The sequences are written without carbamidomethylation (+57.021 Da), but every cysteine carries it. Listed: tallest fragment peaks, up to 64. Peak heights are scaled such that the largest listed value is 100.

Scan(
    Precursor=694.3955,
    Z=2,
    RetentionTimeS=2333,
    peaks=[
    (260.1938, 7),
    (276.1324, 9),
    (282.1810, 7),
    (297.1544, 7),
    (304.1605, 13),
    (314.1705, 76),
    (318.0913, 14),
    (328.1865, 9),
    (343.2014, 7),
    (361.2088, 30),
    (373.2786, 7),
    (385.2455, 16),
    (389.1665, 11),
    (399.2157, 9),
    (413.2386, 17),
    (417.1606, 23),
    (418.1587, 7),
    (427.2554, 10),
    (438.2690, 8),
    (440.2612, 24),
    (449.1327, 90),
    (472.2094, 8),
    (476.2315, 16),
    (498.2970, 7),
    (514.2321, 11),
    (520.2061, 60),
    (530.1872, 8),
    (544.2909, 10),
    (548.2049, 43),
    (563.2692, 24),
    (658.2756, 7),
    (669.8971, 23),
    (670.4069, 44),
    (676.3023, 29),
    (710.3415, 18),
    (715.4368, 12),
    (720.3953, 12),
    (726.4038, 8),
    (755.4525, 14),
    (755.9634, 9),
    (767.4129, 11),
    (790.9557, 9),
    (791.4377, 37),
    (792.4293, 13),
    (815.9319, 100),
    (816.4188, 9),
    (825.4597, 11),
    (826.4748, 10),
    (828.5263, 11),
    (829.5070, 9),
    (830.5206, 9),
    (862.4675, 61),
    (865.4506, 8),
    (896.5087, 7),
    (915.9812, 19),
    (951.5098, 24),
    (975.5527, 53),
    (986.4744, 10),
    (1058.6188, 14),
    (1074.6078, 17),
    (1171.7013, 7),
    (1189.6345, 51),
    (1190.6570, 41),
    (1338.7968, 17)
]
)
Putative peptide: VVDVLAAW[+31.9898]ELLK
Probability correct: 85%
Mods: dioxidation on W8
Formula: C65H106N14O19
Precursor error: +0.4 ppm
Bonds covered: 8 of 11
Organism: Myxococcus xanthus
Measured neutral mass: 1386.776 Da
Peak identities: 260.1938 is y2, 373.2786 is y3, 720.3953 is y5, 791.4377 is y6, 862.4675 is y7, 975.5527 is y8, 1074.6078 is y9, 1189.6345 is y10, 314.1705 is b3, 413.2386 is b4, 385.2455 is a4, 328.1865 is internal-DVL, 427.2554 is internal-VDVL

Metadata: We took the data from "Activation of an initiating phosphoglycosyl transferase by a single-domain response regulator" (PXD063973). The sample originates from Myxococcus xanthus DK 1622. Protease used: trypsin. Data were collected with HCD fragmentation on Orbitrap Exploris 480.